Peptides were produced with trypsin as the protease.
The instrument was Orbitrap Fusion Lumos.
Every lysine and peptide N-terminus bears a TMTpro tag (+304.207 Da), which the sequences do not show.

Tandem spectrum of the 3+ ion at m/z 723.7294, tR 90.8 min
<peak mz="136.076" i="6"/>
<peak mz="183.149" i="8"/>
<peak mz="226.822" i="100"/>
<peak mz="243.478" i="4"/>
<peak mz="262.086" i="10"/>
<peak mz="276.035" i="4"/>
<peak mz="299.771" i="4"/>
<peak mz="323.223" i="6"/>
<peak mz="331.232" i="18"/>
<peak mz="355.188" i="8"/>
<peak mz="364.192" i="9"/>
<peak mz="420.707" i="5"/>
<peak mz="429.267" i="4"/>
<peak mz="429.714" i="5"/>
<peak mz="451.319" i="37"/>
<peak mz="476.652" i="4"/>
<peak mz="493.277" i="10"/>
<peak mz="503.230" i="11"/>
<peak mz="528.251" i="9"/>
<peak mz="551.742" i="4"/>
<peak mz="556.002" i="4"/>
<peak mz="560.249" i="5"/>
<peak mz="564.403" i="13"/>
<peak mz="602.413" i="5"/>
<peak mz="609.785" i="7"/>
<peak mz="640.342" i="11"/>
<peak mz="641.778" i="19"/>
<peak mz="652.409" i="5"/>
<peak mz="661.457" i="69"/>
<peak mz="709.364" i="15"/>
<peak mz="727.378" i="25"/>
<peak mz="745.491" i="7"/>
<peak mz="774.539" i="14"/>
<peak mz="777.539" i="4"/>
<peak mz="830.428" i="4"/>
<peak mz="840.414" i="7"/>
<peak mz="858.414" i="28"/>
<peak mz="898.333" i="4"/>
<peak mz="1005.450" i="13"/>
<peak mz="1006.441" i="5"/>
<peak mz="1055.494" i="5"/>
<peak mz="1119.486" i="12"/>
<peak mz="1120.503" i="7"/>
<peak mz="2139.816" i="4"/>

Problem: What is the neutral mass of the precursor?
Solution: 2168.166 Da, the result of (m/z minus 1.00728) times 3.

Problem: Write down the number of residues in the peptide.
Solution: Length: 13 residues.

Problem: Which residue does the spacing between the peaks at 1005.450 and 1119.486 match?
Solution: The spacing comes out at 114.036. That corresponds to asparagine (N), residue mass 114.043.

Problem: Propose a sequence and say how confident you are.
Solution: GMFSMM(ox)NYLLPLK (firm, 99%)

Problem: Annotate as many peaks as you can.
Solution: 451.319: y1 | 564.403: y2 | 661.457: y3 | 331.232: y3^2 | 774.539: y4 | 493.277: b2 | 640.342: b3 | 727.378: b4 | 858.414: b5 | 1005.450: b6 | 1119.486: b7 | 709.364: b4-18 | 840.414: b5-18 | 1055.494: b7-64 | 262.086: internal-M(ox)N | 136.076: imm Y

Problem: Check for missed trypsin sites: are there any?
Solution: None.

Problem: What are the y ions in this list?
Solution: y1, y2, y3 and y4.

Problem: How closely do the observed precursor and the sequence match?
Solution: That is an error of -1.4 ppm, since the calculated m/z is 723.7304.

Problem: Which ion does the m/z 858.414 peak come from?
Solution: The ion b5 accounts for m/z 858.414: the first 5 residues (GMFSM), charge 1+.